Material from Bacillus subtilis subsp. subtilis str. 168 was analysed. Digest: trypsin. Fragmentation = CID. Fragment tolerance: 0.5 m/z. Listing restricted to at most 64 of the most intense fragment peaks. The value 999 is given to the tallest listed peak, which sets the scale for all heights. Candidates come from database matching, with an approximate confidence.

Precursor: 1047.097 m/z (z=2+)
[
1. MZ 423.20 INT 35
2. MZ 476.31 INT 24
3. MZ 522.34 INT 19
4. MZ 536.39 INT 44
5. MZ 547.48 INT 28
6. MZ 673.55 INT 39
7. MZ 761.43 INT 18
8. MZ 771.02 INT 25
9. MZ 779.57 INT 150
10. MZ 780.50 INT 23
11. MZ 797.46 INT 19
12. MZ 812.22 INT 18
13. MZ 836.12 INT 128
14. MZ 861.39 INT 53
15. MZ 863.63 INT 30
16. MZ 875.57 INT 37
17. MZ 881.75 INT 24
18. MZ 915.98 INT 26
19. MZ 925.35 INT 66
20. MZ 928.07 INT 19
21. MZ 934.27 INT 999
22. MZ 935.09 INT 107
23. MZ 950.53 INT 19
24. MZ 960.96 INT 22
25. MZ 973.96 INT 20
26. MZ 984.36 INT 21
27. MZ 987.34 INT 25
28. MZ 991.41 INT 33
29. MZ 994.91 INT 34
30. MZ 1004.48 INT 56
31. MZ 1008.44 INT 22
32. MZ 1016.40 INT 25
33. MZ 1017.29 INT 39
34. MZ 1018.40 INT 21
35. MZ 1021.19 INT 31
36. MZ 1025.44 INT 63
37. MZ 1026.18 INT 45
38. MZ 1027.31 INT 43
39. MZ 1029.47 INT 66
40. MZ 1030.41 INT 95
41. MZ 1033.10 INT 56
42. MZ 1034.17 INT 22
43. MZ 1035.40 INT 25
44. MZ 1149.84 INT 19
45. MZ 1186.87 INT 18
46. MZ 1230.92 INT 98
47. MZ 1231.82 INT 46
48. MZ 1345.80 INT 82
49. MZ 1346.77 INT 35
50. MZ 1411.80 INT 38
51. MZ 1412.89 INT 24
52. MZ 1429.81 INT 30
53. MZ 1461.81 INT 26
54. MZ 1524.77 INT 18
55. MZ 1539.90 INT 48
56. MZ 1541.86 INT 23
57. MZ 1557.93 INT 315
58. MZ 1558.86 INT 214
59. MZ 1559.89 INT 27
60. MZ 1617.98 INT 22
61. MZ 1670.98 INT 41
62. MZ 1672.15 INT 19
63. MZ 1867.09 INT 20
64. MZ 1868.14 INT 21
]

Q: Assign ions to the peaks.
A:
mz,ion
476.31,y4
547.48,y5 +A
875.57,y8 +RAT
1004.48,y9 +E
1230.92,y11 +LI
1345.80,y12 +D
673.55,y12^2
1557.93,y14 +PD
779.57,y14^2
1670.98,y15 +L
836.12,y15^2
934.27,y17^2 +PV
423.20,b4
536.39,b5 +L
863.63,b8 +PDD
1617.98,b15
1539.90,y14-H2O
1231.82,y11 13C
1346.77,y12 13C
1558.86,y14 13C
1672.15,y15 13C

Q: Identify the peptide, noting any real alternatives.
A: ILPVLPDDLIERATASLEK (very strong, 99%)

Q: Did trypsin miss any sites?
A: Yes, 1; the enzyme did not cut after R12.

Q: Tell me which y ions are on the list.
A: y4, y5, y8, y9, y11, y12, y14, y15 and y17.